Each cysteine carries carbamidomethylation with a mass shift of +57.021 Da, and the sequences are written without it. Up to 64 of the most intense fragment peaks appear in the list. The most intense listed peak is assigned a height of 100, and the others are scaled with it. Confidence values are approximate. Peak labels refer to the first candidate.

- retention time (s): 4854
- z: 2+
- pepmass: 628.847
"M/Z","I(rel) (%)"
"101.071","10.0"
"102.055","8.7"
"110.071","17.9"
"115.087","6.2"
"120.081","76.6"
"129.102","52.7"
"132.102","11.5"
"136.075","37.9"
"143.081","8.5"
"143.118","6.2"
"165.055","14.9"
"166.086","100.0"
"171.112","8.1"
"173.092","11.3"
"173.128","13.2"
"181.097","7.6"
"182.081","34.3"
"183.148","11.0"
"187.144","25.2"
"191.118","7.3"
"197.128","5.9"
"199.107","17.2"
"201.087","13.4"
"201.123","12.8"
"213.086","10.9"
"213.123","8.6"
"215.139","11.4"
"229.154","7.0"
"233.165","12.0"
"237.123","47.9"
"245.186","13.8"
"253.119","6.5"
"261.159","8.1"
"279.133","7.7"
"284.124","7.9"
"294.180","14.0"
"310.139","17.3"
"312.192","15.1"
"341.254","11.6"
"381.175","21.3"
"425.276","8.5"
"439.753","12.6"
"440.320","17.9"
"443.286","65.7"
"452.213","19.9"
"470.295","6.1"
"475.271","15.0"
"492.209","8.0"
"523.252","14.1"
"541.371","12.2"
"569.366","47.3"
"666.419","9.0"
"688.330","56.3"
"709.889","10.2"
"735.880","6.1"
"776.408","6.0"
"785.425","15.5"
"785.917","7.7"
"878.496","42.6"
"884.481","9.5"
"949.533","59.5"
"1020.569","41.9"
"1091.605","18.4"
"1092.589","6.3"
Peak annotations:
166.086	y1
120.081	imm F
949.533	b9
688.330	y7
237.123	y2
569.366	b5
878.496	b8
1020.569	b10
381.175	int. PPDA
452.213	int. PPDAA
1091.605	b11
440.320	b4
310.139	int. PPD
475.271	b9++
523.252	int. PPDAAA
439.753	b8++
541.371	a5
341.254	b3
213.086	int. PD
666.419	b6
102.055	imm E
143.081	int. AA
284.124	int. PDA
115.087	int. AA-CO
Rank 1: KIVVEPPDAAAF (99%)
PTMs: none | Elemental formula: C59H93N13O17 | Calculated mass: 1255.6812 Da | Intensity explained: 54% | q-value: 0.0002 | Neutral mass: 1255.679 Da | Residues whose order the peaks leave open: K1-V3, P7-D8

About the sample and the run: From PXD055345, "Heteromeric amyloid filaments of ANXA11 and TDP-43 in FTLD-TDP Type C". The sample was taken from Homo sapiens. The peptides result from digestion with chymotrypsin. Measured on Q Exactive Plus (HCD).